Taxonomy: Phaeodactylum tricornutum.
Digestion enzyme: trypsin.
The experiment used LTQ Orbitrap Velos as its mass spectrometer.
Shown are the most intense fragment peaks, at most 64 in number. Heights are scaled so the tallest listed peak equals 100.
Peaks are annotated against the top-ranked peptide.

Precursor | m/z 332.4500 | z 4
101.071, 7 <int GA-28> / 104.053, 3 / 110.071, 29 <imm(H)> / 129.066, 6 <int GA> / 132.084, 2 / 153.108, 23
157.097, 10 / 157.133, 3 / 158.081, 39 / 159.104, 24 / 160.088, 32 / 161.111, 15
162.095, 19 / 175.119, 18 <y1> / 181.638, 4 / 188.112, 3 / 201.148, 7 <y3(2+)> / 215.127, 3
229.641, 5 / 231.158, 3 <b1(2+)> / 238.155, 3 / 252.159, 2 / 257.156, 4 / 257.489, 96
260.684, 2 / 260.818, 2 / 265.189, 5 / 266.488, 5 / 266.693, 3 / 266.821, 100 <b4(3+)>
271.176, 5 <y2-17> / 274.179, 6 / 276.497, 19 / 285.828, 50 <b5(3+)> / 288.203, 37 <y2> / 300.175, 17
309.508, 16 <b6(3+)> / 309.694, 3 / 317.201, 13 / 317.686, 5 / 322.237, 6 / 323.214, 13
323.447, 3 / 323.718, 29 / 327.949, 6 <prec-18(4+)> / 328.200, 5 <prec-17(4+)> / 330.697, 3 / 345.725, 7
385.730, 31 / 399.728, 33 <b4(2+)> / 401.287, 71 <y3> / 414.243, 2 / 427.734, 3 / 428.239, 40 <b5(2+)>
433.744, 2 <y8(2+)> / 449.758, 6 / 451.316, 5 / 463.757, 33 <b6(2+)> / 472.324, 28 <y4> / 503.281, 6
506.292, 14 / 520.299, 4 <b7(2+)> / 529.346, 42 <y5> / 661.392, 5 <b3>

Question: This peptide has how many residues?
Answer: Residues: 9.

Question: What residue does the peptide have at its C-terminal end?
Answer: Residue: arginine (R).

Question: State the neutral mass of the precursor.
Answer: 1325.771 Da, calculated as (m/z − 1.00728) × 4.

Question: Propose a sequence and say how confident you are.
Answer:
#1 (itraq8)-RAEHGALIR, 0.99